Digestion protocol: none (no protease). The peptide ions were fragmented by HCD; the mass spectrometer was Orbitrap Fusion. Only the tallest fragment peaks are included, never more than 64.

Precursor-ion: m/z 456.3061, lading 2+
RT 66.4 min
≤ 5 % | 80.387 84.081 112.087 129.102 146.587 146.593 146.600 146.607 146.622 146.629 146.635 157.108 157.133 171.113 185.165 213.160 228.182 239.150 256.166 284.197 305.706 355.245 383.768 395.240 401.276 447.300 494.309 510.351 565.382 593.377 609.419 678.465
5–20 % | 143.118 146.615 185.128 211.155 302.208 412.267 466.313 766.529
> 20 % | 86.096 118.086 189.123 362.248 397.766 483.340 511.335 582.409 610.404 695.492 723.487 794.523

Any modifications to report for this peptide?
No reportable modification.

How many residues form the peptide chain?
It has 9 residues.

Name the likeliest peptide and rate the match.
RVVGVVIAV
Reliability: 99%

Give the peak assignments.
- b6, 610.404
- b7, 723.487
- L/I immonium, 86.096
- a6, 582.409
- y2, 189.123
- b8(2+), 397.766
- b7(2+), 362.248
- b5, 511.335
- b8, 794.523
- y1, 118.086
- a7, 695.492
- a5, 483.340
- b4, 412.267
- int. IA, 185.128
- y3, 302.208
- a8, 766.529
- b5-NH3, 494.309
- b6(2+), 305.706
- int. IA-CO, 157.133
- precursor-H2O(2+), 447.300
- b4-NH3, 395.240
- b2-NH3, 239.150
- b6-NH3, 593.377
- y2-H2O, 171.113
- int. VI, 213.160
- y4, 401.276
- int. VI-CO, 185.165
- int. VVG, 256.166
- R-NH3 immonium, 112.087
- b3, 355.245
- y3-H2O, 284.197
- a2, 228.182